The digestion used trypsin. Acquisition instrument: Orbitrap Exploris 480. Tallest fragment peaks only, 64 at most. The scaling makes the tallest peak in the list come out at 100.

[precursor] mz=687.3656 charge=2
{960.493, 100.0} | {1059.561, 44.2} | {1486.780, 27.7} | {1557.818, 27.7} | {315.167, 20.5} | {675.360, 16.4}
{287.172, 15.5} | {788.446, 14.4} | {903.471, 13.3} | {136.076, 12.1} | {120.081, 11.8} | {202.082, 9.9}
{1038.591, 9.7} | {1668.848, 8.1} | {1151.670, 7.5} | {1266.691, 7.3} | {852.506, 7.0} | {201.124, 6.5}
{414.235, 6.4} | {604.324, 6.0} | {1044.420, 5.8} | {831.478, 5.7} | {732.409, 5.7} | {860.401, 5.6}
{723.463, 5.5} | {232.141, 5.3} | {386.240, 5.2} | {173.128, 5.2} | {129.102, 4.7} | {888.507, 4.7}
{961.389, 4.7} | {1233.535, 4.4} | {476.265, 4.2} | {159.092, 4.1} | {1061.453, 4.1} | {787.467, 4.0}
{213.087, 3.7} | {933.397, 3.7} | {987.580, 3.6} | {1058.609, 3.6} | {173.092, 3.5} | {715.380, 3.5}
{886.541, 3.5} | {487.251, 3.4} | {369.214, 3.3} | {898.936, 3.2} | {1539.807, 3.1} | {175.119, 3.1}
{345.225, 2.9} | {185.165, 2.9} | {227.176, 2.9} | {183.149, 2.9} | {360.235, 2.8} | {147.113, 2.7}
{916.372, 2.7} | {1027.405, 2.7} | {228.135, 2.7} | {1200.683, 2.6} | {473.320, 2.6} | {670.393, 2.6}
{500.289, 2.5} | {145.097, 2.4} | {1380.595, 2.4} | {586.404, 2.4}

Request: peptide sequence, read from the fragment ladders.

The neutral mass of the precursor (m/z 687.3656, 2+) is 1372.717 Da.

We read the y series from the C-terminus, starting from water plus a proton (19.018):
y1 175.119: +156.101 = R
y2 232.141: +57.022 = G
y3 345.225: +113.084 = L/I
y4 476.265: +131.040 = M
y5 604.324: +128.059 = Q
y6 675.360: +71.036 = A
y7 788.446: +113.086 = L/I
y8 903.471: +115.025 = D
y9 960.493: +57.022 = G
y10 1059.561: +99.068 = V
Beyond the last y ion, up to the whole peptide (MH+): 314.16 = a gap that could be K + W

b ladder from the N-terminus, baseline proton = 1.007:
b ion 202.082: +201.075 = a gap that could be N + S
b ion 315.167: +113.085 = L/I
b ion 414.235: +99.068 = V

What the steps support is <201.075>LVGDLAQMLGR; they leave the rest open. L = Leu or Ile.

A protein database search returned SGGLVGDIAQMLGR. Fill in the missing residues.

201.075 Da is SGG, whose residues add up to 201.075.
Calculated mass 1372.713 Da; observed 1372.717 Da.

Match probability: 99%
Fragment ions: 175.119 = y1+ +R, 232.141 = y2+ +G, 345.225 = y3+ +L, 476.265 = y4+ +M, 604.324 = y5+ +Q, 675.360 = y6+ +A, 788.446 = y7+ +I, 903.471 = y8+ +D, 960.493 = y9+ +G, 1059.561 = y10+ +V, 202.082 = b3+ +SGG, 315.167 = b4+ +L, 414.235 = b5+ +V, 287.172 = a4+, 386.240 = a5+, 228.135 = internal GGL